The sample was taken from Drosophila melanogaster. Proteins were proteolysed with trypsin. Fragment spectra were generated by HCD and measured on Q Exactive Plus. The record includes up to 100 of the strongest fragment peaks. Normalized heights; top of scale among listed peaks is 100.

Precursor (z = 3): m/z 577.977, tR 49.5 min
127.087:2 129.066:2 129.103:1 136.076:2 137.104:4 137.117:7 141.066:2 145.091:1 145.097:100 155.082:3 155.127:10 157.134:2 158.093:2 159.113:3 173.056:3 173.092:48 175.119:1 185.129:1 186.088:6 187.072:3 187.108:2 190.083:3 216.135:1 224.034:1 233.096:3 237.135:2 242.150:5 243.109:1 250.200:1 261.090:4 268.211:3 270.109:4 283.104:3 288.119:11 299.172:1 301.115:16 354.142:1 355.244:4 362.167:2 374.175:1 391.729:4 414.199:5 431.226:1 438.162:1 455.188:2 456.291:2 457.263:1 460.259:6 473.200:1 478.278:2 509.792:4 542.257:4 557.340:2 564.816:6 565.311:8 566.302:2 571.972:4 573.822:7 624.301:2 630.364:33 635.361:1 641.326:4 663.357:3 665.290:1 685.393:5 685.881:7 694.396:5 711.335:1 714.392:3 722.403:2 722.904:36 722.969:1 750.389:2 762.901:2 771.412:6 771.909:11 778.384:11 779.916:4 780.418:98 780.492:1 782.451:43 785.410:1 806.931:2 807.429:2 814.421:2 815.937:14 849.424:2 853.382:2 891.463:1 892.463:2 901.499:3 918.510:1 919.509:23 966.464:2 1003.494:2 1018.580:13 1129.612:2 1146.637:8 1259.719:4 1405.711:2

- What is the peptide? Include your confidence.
  1. TADGQLQVHPQTTSLK[Label:13C(6)15N(2)]: very high

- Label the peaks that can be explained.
    137.12 y_1-H2O+
  145.10 a_2+
  155.08 b_2-H2O+
  155.13 y_1+
  158.09 int(GQ-CO)
  173.06 int(DG)
  173.09 b_2+
  186.09 int(GQ)
  187.07 int(AD)
  237.14 int(VH)
  242.15 int(QL)
  250.20 y_2-H2O+
  268.21 y_2+
  270.11 b_3-H2O+
  288.12 b_3+
  299.17 int(GQL)
  301.12 int(DGQ)
  355.24 y_3+
  391.73 y_7++
  414.20 int(DGQL)
  455.19 b_5-H2O+
  456.29 y_4+
  460.26 y_8++
  473.20 b_5+
  478.28 int(LQVH)
  509.79 y_9++
  557.34 y_5+
  564.82 y_10-H2O++
  565.31 y_10-NH3++
  571.97 precursor-H2O+++
  573.82 y_10++
  630.36 y_11++
  685.39 y_6+
  685.88 y_12-NH3++
  694.40 y_12++
  714.39 y_13-NH3++
  722.90 y_13++
  771.41 y_14-H2O++
  771.91 y_14-NH3++
  780.42 y_14++
  782.45 y_7+
  806.93 y_15-H2O++
  807.43 y_15-NH3++
  815.94 y_15++
  901.50 y_8-H2O+
  919.51 y_8+
  1018.58 y_9+
  1129.61 y_10-NH3+
  1146.64 y_10+
  1259.72 y_11+

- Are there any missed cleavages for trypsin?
  There are none.

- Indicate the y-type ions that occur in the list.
  y1, y2, y3, y4, y5, y6, y7, y8, y9, y10, y11, y12, y13, y14 and y15.

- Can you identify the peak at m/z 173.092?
  It is b_2+ at m/z 173.092: the first 2 residues (TA), charge 1+.

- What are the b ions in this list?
  b2, b3 and b5.